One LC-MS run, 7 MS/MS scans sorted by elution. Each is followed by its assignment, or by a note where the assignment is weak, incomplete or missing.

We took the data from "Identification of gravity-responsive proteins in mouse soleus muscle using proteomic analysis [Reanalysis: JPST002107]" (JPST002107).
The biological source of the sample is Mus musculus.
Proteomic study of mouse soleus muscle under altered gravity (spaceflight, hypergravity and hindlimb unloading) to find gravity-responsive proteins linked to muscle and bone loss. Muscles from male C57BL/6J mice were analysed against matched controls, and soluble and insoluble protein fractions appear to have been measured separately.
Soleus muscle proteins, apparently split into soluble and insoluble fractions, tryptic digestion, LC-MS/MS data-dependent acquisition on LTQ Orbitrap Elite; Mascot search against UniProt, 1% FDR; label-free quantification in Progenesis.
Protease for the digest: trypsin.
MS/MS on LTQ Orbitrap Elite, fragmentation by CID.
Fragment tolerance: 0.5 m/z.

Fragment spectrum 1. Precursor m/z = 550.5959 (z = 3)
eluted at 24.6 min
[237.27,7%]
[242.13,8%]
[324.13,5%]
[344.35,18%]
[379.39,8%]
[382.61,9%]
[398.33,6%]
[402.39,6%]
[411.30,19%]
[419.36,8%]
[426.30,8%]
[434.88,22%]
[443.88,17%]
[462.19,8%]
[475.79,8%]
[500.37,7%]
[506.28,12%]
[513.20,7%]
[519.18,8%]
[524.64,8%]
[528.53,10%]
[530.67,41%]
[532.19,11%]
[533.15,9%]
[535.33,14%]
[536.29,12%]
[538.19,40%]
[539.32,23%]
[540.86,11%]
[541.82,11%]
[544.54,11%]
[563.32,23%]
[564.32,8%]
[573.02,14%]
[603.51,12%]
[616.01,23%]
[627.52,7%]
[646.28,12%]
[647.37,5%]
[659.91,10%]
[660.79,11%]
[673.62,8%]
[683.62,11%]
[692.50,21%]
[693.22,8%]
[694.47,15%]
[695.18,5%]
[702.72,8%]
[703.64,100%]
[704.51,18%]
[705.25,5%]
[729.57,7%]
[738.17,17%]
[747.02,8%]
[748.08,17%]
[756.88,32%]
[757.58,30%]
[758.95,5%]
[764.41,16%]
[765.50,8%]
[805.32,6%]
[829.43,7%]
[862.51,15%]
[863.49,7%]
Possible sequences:
* HEERPDEH(cam)GFIAR (65%)
* HEERPDE(cam)HGFIAR (5%)
The peaks do not settle the modification site.
Peaks accounted for for the leading candidate:
[237.27,7%] "?"
[242.13,8%] "?"
[324.13,5%] "?"
[344.35,18%] "?"
[379.39,8%] "y_6(2+)"
[382.61,9%] "b_6(2+) or b_9(3+)"
[398.33,6%] "?"
[402.39,6%] "?"
[411.30,19%] "?"
[419.36,8%] "?"
[426.30,8%] "?"
[434.88,22%] "?"
[443.88,17%] "y_7(2+)"
[462.19,8%] "y_11(3+)"
[475.79,8%] "?"
[500.37,7%] "?"
[506.28,12%] "y_4"
[513.20,7%] "?"
[519.18,8%] "?"
[524.64,8%] "?"
[528.53,10%] "?"
[530.67,41%] "?"
[532.19,11%] "?"
[533.15,9%] "?"
[535.33,14%] "b_4-NH3 or b_8-H2O(2+)"
[536.29,12%] "?"
[538.19,40%] "?"
[539.32,23%] "?"
[540.86,11%] "?"
[541.82,11%] "?"
[544.54,11%] "b_8(2+)"
[563.32,23%] "y_5"
[564.32,8%] "y_5+i"
[573.02,14%] "b_9(2+)"
[603.51,12%] "?"
[616.01,23%] "?"
[627.52,7%] "?"
[646.28,12%] "b_10(2+)"
[647.37,5%] "?"
[659.91,10%] "?"
[660.79,11%] "?"
[673.62,8%] "?"
[683.62,11%] "?"
[692.50,21%] "y_11(2+)"
[693.22,8%] "?"
[694.47,15%] "?"
[695.18,5%] "?"
[702.72,8%] "?"
[703.64,100%] "?"
[704.51,18%] "?"
[705.25,5%] "?"
[729.57,7%] "?"
[738.17,17%] "?"
[747.02,8%] "?"
[748.08,17%] "?"
[756.88,32%] "y_12(2+)"
[757.58,30%] "?"
[758.95,5%] "?"
[764.41,16%] "b_6"
[765.50,8%] "b_6+i"
[805.32,6%] "?"
[829.43,7%] "?"
[862.51,15%] "?"
[863.49,7%] "?"

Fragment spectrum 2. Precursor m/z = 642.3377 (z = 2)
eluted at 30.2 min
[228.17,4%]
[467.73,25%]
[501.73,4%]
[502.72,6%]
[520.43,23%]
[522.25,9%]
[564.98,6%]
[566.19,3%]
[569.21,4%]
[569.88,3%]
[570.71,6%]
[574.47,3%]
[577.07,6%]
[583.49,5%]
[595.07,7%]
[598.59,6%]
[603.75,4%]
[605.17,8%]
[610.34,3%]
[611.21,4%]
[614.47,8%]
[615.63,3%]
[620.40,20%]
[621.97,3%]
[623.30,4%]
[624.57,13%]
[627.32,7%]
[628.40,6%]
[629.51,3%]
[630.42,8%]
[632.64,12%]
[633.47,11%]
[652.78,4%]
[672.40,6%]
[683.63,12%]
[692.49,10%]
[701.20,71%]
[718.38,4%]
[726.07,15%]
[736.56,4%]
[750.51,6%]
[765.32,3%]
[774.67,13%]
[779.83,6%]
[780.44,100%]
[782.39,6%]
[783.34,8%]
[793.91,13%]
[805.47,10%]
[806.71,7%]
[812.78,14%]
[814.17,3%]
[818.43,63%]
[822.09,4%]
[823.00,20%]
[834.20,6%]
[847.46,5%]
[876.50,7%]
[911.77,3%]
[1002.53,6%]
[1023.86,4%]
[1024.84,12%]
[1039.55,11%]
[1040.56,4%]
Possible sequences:
* MIYASSK(cam)DAIK (50%)
* MIYASSKD(cam)AIK (15%)
The peaks do not settle the modification site.
Peaks accounted for for the leading candidate:
[228.17,4%] "?"
[467.73,25%] "?"
[501.73,4%] "?"
[502.72,6%] "?"
[520.43,23%] "y_9(2+)"
[522.25,9%] "?"
[564.98,6%] "?"
[566.19,3%] "?"
[569.21,4%] "?"
[569.88,3%] "?"
[570.71,6%] "?"
[574.47,3%] "?"
[577.07,6%] "?"
[583.49,5%] "?"
[595.07,7%] "?"
[598.59,6%] "?"
[603.75,4%] "?"
[605.17,8%] "?"
[610.34,3%] "?"
[611.21,4%] "?"
[614.47,8%] "?"
[615.63,3%] "?"
[620.40,20%] "?"
[621.97,3%] "?"
[623.30,4%] "?"
[624.57,13%] "?"
[627.32,7%] "?"
[628.40,6%] "?"
[629.51,3%] "?"
[630.42,8%] "?"
[632.64,12%] "?"
[633.47,11%] "?"
[652.78,4%] "?"
[672.40,6%] "?"
[683.63,12%] "?"
[692.49,10%] "?"
[701.20,71%] "?"
[718.38,4%] "y_6"
[726.07,15%] "?"
[736.56,4%] "?"
[750.51,6%] "?"
[765.32,3%] "?"
[774.67,13%] "?"
[779.83,6%] "?"
[780.44,100%] "?"
[782.39,6%] "?"
[783.34,8%] "?"
[793.91,13%] "?"
[805.47,10%] "y_7"
[806.71,7%] "?"
[812.78,14%] "?"
[814.17,3%] "?"
[818.43,63%] "?"
[822.09,4%] "?"
[823.00,20%] "?"
[834.20,6%] "?"
[847.46,5%] "?"
[876.50,7%] "y_8"
[911.77,3%] "?"
[1002.53,6%] "?"
[1023.86,4%] "?"
[1024.84,12%] "?"
[1039.55,11%] "y_9"
[1040.56,4%] "y_9+i"

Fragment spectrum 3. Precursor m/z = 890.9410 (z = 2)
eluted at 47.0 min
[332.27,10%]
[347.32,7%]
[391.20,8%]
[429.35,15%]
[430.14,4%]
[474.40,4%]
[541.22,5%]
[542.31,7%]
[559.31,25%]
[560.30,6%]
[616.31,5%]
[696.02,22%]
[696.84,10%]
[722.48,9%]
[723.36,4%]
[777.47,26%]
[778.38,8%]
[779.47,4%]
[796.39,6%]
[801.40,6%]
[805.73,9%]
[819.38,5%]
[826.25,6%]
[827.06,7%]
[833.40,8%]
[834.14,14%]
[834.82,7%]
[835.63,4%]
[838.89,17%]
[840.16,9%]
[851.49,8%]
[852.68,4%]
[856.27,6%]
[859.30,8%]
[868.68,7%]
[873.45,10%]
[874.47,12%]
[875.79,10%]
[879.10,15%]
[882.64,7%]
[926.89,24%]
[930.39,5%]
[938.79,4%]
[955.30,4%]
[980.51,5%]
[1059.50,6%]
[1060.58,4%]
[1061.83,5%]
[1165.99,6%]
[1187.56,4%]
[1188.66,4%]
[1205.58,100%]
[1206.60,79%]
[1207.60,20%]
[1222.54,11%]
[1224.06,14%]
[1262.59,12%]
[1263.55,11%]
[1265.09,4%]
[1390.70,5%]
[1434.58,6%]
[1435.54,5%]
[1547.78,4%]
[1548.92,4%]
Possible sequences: no confident match

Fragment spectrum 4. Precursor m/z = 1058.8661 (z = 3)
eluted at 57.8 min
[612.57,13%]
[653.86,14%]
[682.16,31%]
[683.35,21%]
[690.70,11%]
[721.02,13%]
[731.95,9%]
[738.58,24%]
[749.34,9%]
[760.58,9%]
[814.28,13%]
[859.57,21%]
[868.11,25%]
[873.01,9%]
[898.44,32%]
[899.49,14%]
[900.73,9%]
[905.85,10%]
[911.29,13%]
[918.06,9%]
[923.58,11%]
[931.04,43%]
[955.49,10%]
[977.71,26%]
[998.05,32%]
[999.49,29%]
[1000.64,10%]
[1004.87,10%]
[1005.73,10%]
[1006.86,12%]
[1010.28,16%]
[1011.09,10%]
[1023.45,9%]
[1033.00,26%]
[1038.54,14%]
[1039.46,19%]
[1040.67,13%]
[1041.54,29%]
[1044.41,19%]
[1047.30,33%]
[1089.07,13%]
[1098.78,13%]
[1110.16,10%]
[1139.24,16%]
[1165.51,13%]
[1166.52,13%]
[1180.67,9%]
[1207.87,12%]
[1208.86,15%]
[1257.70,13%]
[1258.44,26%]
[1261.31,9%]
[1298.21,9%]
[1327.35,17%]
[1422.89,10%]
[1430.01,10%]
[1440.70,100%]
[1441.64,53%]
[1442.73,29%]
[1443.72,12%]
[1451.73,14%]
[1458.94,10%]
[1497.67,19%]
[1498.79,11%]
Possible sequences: no peptide assigned

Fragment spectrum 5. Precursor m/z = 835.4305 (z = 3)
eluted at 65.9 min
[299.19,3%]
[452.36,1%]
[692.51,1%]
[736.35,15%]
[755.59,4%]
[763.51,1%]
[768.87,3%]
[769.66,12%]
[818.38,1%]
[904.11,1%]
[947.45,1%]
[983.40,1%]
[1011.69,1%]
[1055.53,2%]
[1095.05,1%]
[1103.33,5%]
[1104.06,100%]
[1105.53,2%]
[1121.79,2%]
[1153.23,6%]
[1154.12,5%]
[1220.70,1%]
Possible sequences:
* (cam)-AAVPSGASTGIYEALELRDGDKAR (35%)
Peaks accounted for:
[299.19,3%] "b_3"
[452.36,1%] "?"
[692.51,1%] "?"
[736.35,15%] "y_21(3+)"
[755.59,4%] "?"
[763.51,1%] "?"
[768.87,3%] "y_13(2+)"
[769.66,12%] "?"
[818.38,1%] "?"
[904.11,1%] "?"
[947.45,1%] "?"
[983.40,1%] "?"
[1011.69,1%] "?"
[1055.53,2%] "y_20(2+)"
[1095.05,1%] "?"
[1103.33,5%] "?"
[1104.06,100%] "y_21(2+)"
[1105.53,2%] "?"
[1121.79,2%] "?"
[1153.23,6%] "y_22(2+)"
[1154.12,5%] "?"
[1220.70,1%] "?"

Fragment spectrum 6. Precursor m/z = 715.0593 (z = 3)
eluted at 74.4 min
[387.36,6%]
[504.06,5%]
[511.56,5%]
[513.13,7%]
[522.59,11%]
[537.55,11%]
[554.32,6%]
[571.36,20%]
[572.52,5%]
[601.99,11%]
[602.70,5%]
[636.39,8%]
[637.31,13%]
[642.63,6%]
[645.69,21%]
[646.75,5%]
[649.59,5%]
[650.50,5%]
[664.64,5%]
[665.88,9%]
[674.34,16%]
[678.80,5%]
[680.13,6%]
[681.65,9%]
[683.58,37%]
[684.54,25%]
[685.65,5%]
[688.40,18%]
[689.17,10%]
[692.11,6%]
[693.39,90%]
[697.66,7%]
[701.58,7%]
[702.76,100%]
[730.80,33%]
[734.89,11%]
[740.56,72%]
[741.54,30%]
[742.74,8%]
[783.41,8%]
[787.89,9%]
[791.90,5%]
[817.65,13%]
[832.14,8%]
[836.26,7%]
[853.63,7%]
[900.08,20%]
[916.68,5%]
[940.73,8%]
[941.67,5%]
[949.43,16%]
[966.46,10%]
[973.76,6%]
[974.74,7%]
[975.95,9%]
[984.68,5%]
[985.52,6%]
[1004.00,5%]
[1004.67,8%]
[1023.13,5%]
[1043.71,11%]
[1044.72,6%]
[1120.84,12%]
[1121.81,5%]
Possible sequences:
* GIHVEIPGAQ(deam)AESLGPLQVAR (65%)
* GIHVEIPGAQAESLGPLQVAR picked at isotope +1 (5%)
Either deamidation, or the instrument picked a heavier isotope.
Peaks accounted for for the leading candidate:
[387.36,6%] "?"
[504.06,5%] "?"
[511.56,5%] "?"
[513.13,7%] "?"
[522.59,11%] "?"
[537.55,11%] "?"
[554.32,6%] "?"
[571.36,20%] "?"
[572.52,5%] "?"
[601.99,11%] "?"
[602.70,5%] "?"
[636.39,8%] "?"
[637.31,13%] "?"
[642.63,6%] "?"
[645.69,21%] "b_13(2+)"
[646.75,5%] "?"
[649.59,5%] "?"
[650.50,5%] "?"
[664.64,5%] "?"
[665.88,9%] "?"
[674.34,16%] "?"
[678.80,5%] "?"
[680.13,6%] "?"
[681.65,9%] "?"
[683.58,37%] "y_6"
[684.54,25%] "?"
[685.65,5%] "?"
[688.40,18%] "?"
[689.17,10%] "?"
[692.11,6%] "?"
[693.39,90%] "b_14-H2O(2+)"
[697.66,7%] "?"
[701.58,7%] "?"
[702.76,100%] "b_14(2+)"
[730.80,33%] "b_15(2+)"
[734.89,11%] "?"
[740.56,72%] "y_7"
[741.54,30%] "y_7+i"
[742.74,8%] "?"
[783.41,8%] "?"
[787.89,9%] "?"
[791.90,5%] "?"
[817.65,13%] "?"
[832.14,8%] "?"
[836.26,7%] "?"
[853.63,7%] "y_8"
[900.08,20%] "b_18(2+)"
[916.68,5%] "?"
[940.73,8%] "y_9 or b_19-H2O(2+)"
[941.67,5%] "?"
[949.43,16%] "b_19(2+)"
[966.46,10%] "?"
[973.76,6%] "?"
[974.74,7%] "?"
[975.95,9%] "?"
[984.68,5%] "?"
[985.52,6%] "?"
[1004.00,5%] "?"
[1004.67,8%] "?"
[1023.13,5%] "?"
[1043.71,11%] "y_20(2+)"
[1044.72,6%] "?"
[1120.84,12%] "?"
[1121.81,5%] "?"

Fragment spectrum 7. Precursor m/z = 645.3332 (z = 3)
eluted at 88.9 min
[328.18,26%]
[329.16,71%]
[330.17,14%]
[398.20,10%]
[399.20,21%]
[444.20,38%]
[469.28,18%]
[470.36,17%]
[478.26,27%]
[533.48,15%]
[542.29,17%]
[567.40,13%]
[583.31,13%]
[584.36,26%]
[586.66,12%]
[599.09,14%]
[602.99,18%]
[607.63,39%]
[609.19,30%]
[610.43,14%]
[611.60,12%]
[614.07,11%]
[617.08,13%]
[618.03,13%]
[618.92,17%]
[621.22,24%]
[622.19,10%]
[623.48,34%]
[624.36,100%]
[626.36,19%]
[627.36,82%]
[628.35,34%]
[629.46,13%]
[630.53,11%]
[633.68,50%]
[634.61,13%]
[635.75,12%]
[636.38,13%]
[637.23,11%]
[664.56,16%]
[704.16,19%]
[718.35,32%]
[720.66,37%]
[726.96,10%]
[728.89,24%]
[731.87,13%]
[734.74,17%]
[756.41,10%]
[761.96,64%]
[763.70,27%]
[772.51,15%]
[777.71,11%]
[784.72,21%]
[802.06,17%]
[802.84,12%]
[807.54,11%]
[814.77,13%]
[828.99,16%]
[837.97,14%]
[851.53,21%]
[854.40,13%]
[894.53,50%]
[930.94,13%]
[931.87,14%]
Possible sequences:
* AGK(cam)PVIC(cam)ATQMLESMIK (40%)
* (cam)-AGKPVIC(cam)ATQMLESMIK (30%)
The peaks do not settle the modification site.
Peaks accounted for for the leading candidate:
[328.18,26%] "?"
[329.16,71%] "?"
[330.17,14%] "?"
[398.20,10%] "?"
[399.20,21%] "?"
[444.20,38%] "?"
[469.28,18%] "?"
[470.36,17%] "?"
[478.26,27%] "y_4 or b_9(2+)"
[533.48,15%] "?"
[542.29,17%] "b_10(2+)"
[567.40,13%] "?"
[583.31,13%] "?"
[584.36,26%] "?"
[586.66,12%] "?"
[599.09,14%] "?"
[602.99,18%] "?"
[607.63,39%] "y_5 or b_11(2+)"
[609.19,30%] "?"
[610.43,14%] "?"
[611.60,12%] "?"
[614.07,11%] "?"
[617.08,13%] "?"
[618.03,13%] "?"
[618.92,17%] "?"
[621.22,24%] "?"
[622.19,10%] "?"
[623.48,34%] "b_6"
[624.36,100%] "?"
[626.36,19%] "?"
[627.36,82%] "?"
[628.35,34%] "?"
[629.46,13%] "?"
[630.53,11%] "?"
[633.68,50%] "?"
[634.61,13%] "?"
[635.75,12%] "?"
[636.38,13%] "?"
[637.23,11%] "?"
[664.56,16%] "b_12(2+)"
[704.16,19%] "?"
[718.35,32%] "?"
[720.66,37%] "y_6"
[726.96,10%] "?"
[728.89,24%] "b_13(2+)"
[731.87,13%] "?"
[734.74,17%] "?"
[756.41,10%] "?"
[761.96,64%] "?"
[763.70,27%] "?"
[772.51,15%] "b_14(2+)"
[777.71,11%] "?"
[784.72,21%] "?"
[802.06,17%] "?"
[802.84,12%] "?"
[807.54,11%] "?"
[814.77,13%] "?"
[828.99,16%] "?"
[837.97,14%] "b_15(2+)"
[851.53,21%] "y_7"
[854.40,13%] "b_8"
[894.53,50%] "b_16(2+)"
[930.94,13%] "?"
[931.87,14%] "?"